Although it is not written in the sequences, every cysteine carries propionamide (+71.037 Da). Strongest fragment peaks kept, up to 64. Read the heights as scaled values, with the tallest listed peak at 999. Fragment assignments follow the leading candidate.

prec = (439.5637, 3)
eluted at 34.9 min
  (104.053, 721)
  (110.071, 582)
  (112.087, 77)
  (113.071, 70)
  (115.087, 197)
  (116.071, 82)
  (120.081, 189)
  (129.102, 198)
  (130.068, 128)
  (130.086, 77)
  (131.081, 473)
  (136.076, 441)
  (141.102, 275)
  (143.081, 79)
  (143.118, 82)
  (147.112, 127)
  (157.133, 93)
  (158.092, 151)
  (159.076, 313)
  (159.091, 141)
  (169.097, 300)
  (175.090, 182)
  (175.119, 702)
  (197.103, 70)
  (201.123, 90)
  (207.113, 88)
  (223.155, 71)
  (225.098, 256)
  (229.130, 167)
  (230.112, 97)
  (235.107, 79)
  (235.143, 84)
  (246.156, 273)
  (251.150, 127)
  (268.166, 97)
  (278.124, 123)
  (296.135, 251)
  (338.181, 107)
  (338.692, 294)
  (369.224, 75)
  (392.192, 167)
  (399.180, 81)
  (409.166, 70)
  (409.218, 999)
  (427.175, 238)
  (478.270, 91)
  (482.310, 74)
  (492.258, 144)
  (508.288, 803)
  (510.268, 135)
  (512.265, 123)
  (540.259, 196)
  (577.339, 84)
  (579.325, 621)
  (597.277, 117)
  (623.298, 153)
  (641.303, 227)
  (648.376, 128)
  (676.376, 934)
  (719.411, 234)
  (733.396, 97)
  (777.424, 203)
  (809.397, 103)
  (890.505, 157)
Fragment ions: 175.12 -> y(1) +R, 246.16 -> y(2) +A, 409.22 -> y(3) +Y, 508.29 -> y(4) +V, 579.33 -> y(5) +A, 676.38 -> y(6) +P, 338.69 -> y(6)++, 777.42 -> y(7) +T, 890.51 -> y(8) +L, 427.18 -> b(4), 540.26 -> b(5) +L, 641.30 -> b(6) +T, 809.40 -> b(8) +PA, 158.09 -> y(1)-NH3, 229.13 -> y(2)-NH3, 392.19 -> y(3)-NH3, 409.17 -> b(4)-H2O, 623.30 -> b(6)-H2O, 175.09 -> a(2), 399.18 -> a(4), 512.27 -> a(5), 131.08 -> internal-AS-CO, 141.10 -> internal-PA-CO, 159.08 -> internal-AS, 169.10 -> internal-PA, 197.10 -> internal-SH-CO, 207.11 -> internal-YA-CO, 223.16 -> internal-HL-CO, 225.10 -> internal-SH, 235.11 -> internal-YA, 251.15 -> internal-HL, 268.17 -> internal-PAV, 278.12 -> internal-ASH-H2O, 296.14 -> internal-ASH, 338.18 -> internal-SHL, 104.05 -> immonium M, 110.07 -> immonium H, 112.09 -> immonium R-NH3, 136.08 -> immonium Y
Interpretation: MASHLTPAVYAR
Estimated confidence: firm, 99%
PTMs: none; Calculated mass: 1315.6707 Da; Share of listed intensity explained: 79%; Cleavages seen: 8 of 11; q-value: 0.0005; Protein match: Creatine kinase U-type, mitochondrial (CKMT1A, P12532); Residues whose order the peaks leave open: M1-H4

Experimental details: Sample origin: Homo sapiens. Pathological Tau was isolated from post-mortem brain tissue of people with different tauopathies to find disease-specific molecular features. This subset compares progressive supranuclear palsy, corticobasal degeneration and Pick's disease in one brain region (Brodmann area 39). Brain homogenised, sarkosyl-insoluble fraction isolated, FASP digestion with trypsin, C18 desalting; nanoLC (120 min gradient, C18) on Q Exactive, label-free DDA with HCD. The proteins were cleaved with trypsin. Peptides were fragmented with HCD and the spectra were recorded on Q Exactive HF.